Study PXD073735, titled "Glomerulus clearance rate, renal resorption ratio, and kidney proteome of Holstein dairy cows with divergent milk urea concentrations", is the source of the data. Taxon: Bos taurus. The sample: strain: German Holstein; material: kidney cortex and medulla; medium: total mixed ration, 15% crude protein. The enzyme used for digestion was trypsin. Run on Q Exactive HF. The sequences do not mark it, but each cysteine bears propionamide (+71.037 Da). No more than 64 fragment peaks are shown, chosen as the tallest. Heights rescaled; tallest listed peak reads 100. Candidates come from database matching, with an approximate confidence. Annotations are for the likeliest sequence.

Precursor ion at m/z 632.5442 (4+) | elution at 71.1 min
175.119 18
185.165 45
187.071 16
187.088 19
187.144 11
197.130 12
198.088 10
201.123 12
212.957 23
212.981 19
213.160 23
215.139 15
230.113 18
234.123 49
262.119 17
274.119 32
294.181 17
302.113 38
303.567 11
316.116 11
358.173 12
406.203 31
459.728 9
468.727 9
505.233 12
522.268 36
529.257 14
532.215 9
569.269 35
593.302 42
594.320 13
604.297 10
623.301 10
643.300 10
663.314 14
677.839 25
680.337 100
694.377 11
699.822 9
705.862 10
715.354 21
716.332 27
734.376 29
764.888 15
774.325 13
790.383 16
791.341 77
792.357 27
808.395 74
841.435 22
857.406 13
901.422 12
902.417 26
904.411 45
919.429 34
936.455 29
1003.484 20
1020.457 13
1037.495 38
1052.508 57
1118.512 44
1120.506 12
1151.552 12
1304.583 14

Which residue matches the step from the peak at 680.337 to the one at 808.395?
gap=128.058; residue=glutamine (Q); residue mass=128.059

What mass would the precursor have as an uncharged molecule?
2526.148 Da, i.e. (m/z − 1.00728) × 4.

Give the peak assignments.
internal LV-CO	185.165
internal LV	213.160
internal TQ	230.113
a2+	234.123
b2+	262.119
internal DW-CO	274.119
y2+	294.181
internal DW	302.113
internal NKD	358.173
y8-H2O++	459.728
y8++	468.727
y4-NH3+	505.233
y4+	522.268
y5+	593.302
y6-NH3+	663.314
y6+	680.337
y7-H2O+	790.383
b7+	791.341
y7+	808.395
b8+	904.411
y8-NH3+	919.429
y8+	936.455
b9+	1003.484
y9+	1037.495
b10+	1118.512
b11+	1304.583

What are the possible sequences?
NFNKDGDLVDWWTQQSANNFK
Assignment confidence: 99%

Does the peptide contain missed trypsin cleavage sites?
Yes, 1: after K4.

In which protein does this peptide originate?
Neprilysin (MME, E1BPL8), residues 596 to 616.

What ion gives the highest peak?
m/z 680.337 represents y6+, namely the last 6 residues (SANNFK), charge 1+.